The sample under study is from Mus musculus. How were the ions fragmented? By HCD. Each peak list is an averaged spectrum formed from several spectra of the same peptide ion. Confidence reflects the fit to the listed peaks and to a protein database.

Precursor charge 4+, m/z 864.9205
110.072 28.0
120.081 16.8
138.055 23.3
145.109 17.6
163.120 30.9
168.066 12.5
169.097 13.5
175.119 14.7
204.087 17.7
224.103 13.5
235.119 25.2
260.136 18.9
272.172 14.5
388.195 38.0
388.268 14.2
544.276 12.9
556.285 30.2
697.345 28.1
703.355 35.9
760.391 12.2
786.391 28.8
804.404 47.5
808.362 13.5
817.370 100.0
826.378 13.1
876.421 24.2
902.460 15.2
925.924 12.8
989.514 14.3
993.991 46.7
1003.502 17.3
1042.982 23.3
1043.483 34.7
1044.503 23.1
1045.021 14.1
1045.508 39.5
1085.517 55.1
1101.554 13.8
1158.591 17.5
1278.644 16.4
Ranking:
* (itraq4)-DQPAFTPSGILTPHALGSRNS(ph)PGC(cam)QVASNPR | fair, 80%
* (itraq4)-DQPAFTPSGILTPHALGS(ph)RNSPGC(cam)QVASNPR | speculative, 20%
The site of the modification is ambiguous.
Fragment assignments for the first candidate: 175.119 y1 +R, 272.172 y2 +P, 1085.517 y10, 925.924 y17^2+, 1042.982 y19^2+ +PH, 260.136 b1 +(itraq4)-D, 388.195 b2 +Q, 556.285 b4 +PA, 703.355 b5 +F, 804.404 b6 +T, 1045.508 b9 +PSG, 1158.591 b10 +I, 993.991 y19-98^2+, 1044.503 y20-98^2+, 786.391 b6-18, 169.097 PA internal, 235.119 PH internal, 110.072 imm. H, 120.081 imm. F, 145.109 tag ion, 1043.483 y19^2+ isotope, 1045.021 y20-98^2+ isotope